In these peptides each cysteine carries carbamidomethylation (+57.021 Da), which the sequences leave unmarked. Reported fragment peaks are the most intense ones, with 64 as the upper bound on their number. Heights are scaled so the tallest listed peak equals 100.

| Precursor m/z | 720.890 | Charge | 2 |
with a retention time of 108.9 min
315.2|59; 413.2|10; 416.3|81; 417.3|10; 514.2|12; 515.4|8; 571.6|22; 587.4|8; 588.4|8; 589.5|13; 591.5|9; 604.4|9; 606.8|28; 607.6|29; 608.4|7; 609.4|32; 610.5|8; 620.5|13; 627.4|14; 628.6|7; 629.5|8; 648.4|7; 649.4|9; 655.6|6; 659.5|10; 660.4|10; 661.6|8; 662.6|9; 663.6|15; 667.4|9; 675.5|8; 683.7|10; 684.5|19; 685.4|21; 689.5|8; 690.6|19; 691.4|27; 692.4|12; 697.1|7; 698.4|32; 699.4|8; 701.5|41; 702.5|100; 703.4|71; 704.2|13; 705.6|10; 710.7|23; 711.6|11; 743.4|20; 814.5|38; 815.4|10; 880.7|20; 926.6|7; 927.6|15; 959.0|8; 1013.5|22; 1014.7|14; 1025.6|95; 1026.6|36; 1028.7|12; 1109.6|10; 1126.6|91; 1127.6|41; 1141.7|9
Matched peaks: {"315.2": "y3", "416.3": "y4", "515.4": "y5", "629.5": "y6", "743.4": "y7", "814.5": "y8", "927.6": "y9", "1028.7": "y10", "1141.7": "y11", "571.6": "y11++", "649.4": "y13++", "413.2": "b4", "514.2": "b5", "627.4": "b6", "698.4": "b7", "926.6": "b9", "1025.6": "b10", "1126.6": "b11", "609.4": "b6-H2O", "1109.6": "b11-NH3", "417.3": "y4 M+1", "610.5": "b6-H2O M+1", "628.6": "b6 M+1", "699.4": "b7 M+1", "815.4": "y8 M+1", "1026.6": "b10 M+1", "1127.6": "b11 M+1"}
Matches: {"(fo)-DGVLTLANNVTPAK": "85%", "other": "15%"}
Mods: formylation on the N-terminus; Chemical formula: C62H105N17O22; Monoisotopic mass: 1439.7620 Da; Explained intensity: 52%; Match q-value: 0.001; Protein: Microtubule-associated protein 4 (MAP4, P27816); Measured neutral mass: 1439.765 Da

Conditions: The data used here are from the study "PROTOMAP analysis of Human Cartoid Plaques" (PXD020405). Species of origin: Homo sapiens. The sample: material: carotid atherosclerotic plaque tissue; clinical group: carotid atherosclerosis; method: SDS-PAGE in-gel tryptic digest, label-free LC-MS/MS; fraction: gel band 2. The protease here was trypsin. Fragmentation was carried out by CID. Fragment m/z values are accurate only to about 0.5.